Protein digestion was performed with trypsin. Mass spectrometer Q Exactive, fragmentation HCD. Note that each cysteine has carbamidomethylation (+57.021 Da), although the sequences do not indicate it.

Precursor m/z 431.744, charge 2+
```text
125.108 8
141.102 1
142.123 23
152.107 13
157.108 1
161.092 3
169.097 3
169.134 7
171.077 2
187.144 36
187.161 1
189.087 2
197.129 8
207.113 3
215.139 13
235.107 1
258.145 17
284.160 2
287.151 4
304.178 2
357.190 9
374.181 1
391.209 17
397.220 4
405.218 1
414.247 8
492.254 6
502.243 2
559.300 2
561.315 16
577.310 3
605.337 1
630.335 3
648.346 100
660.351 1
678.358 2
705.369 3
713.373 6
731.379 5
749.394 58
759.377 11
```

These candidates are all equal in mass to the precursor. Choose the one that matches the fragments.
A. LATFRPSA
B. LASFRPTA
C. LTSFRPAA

Answer: C (LTSFRPAA). Matching the b and y ions to the spectrum gives 3 for A, 2 for B and 8 for C.

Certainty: 99%
Peak assignments: 141.10 = int. PA-CO, 161.09 = y2, 169.10 = int. PA, 171.08 = int. TS-H2O, 187.14 = a2, 189.09 = int. TS, 197.13 = b2-H2O, 207.11 = int. SF-CO, 215.14 = b2, 235.11 = int. SF, 258.15 = y3, 284.16 = b3-H2O, 304.18 = int. FR, 391.21 = int. SFR, 397.22 = y4-NH3, 414.25 = y4, 492.25 = int. TSFR, 561.32 = y5, 605.34 = b5, 630.34 = y6-H2O, 648.35 = y6, 731.38 = y7-H2O, 749.39 = y7